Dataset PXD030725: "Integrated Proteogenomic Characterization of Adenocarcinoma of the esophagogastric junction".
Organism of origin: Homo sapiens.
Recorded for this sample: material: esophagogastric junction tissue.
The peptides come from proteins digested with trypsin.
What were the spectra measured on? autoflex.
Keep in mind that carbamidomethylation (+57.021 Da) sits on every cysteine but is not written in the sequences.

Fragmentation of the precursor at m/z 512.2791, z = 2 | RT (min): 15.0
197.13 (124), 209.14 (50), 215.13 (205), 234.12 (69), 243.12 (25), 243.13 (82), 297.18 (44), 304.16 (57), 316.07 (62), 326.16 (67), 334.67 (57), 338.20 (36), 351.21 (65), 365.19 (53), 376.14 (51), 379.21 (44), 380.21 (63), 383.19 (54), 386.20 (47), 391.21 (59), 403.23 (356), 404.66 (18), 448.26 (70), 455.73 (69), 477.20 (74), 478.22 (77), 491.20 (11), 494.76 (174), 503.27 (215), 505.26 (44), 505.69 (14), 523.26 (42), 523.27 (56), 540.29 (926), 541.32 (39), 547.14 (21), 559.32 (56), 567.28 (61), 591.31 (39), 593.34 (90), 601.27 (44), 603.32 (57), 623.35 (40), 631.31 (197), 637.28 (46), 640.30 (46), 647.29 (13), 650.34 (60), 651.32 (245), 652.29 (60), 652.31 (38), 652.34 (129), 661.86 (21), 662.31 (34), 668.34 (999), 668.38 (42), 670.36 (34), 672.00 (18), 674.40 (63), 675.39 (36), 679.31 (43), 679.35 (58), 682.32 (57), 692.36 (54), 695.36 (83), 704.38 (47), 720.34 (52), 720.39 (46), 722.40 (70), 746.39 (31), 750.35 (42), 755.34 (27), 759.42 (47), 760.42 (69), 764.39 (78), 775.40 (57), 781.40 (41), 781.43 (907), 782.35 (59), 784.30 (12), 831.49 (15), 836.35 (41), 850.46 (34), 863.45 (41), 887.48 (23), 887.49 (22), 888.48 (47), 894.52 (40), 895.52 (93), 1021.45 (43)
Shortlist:
1) ELLQHVER (prob. 99%)
Formula: C44H74N14O14 | Share of listed intensity explained: 56% | Bonds covered: 6 of 7 | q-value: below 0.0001 | Neutral mass: 1022.544 Da | Residues the ladder does not order: E7-R8
Ions assigned:
* 304.16 = y2
* 403.23 = y3
* 540.29 = y4
* 668.34 = y5
* 334.67 = y5++
* 781.43 = y6
* 391.21 = y6++
* 894.52 = y7
* 243.13 = b2
* 720.39 = b6
* 386.20 = y3-NH3
* 523.26 = y4-NH3
* 650.34 = y5-H2O
* 651.32 = y5-NH3
* 326.16 = y5-NH3++
* 764.39 = y6-NH3
* 338.20 = b3-H2O
* 603.32 = b5-H2O
* 215.13 = a2
* 503.27 = prec-H2O++
* 365.19 = int QHV